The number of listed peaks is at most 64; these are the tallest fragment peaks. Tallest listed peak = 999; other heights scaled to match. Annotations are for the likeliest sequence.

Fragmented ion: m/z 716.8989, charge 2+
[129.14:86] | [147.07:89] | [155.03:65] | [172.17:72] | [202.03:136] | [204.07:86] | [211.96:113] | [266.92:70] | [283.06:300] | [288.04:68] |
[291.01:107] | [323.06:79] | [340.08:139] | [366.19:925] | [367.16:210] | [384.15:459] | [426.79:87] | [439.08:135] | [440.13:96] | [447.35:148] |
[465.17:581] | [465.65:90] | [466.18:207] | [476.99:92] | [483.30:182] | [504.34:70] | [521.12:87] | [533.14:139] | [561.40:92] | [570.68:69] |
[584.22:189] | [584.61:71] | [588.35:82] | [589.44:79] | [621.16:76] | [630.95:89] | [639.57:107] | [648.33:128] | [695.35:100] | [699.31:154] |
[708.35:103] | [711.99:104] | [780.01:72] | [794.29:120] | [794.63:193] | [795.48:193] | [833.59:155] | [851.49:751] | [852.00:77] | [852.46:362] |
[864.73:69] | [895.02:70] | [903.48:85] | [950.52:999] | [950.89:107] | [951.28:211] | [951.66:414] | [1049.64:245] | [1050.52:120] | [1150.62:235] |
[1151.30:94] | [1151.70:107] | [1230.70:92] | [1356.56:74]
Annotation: y1 +K (147.07), y2 +G (204.07), y5 +GVS (447.35), y6 +H (584.22), y9 +GPI (851.49), y10 +V (950.52), y11 +V (1049.64), y12 +T (1150.62), b2 +(+26.02)-AG (155.03), b3 +Q (283.06), b4 +T (384.15), b5 +V (483.30), y1-H2O (129.14), b4-H2O (366.19), b5-H2O (465.17), y11 M+1 (1050.52)
Putative peptide: (+26.02)-AGQTVVGPIHGVSGK
Estimated probability: 0.85
Modified residues: an acetaldehyde adduct on the N-terminus
Error: -0.1 ppm
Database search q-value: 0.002
Precursor neutral mass: 1431.783 Da
Residues whose order the peaks leave open: A1-G2, G7-I9, G11-S13

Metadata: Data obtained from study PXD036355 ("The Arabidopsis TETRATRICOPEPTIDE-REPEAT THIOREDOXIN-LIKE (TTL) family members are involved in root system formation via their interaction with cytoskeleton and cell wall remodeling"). Source organism: Arabidopsis thaliana. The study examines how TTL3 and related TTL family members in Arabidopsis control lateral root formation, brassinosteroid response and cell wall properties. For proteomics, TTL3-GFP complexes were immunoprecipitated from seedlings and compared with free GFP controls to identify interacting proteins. Experimental condition: material: seedlings (2-week-old); extract: anti-GFP immunoprecipitate. The peptides come from proteins digested with trypsin. Instrument: Orbitrap Fusion. Expect fragment mass errors of up to 0.5 m/z.